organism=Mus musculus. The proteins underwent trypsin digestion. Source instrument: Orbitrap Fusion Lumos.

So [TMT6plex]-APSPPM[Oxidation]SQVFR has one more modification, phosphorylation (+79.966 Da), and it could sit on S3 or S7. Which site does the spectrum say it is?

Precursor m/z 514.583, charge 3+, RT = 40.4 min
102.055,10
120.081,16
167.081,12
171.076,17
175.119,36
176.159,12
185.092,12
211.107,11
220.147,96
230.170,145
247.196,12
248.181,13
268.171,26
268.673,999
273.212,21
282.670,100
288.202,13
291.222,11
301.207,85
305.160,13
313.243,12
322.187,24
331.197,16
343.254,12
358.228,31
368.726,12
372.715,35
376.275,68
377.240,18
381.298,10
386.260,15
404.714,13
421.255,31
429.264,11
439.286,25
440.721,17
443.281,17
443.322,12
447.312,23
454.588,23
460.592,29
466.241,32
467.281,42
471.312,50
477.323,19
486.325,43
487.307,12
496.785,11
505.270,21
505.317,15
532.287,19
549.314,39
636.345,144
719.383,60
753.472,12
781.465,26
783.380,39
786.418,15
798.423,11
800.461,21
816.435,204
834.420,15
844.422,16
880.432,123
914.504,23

Evidence: y5 at 636.345, y6 at 783.380 and y7 at 880.432. Fits S3. Does not fit S7. The modification is on S3: [TMT6plex]-APS[Phospho]PPM[Oxidation]SQVFR.

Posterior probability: 99%
Peak identities: 175.119 is y1, 322.187 is y2, 421.255 is y3, 549.314 is y4, 636.345 is y5, 783.380 is y6, 880.432 is y7, 440.721 is y7++, 301.207 is b1, 305.160 is y2-NH3, 532.287 is y4-NH3, 719.383 is y6-CH4SO, 816.435 is y7-CH4SO, 467.281 is b3-H3PO4, 273.212 is a1, 120.081 is imm. F, 230.170 is tag ion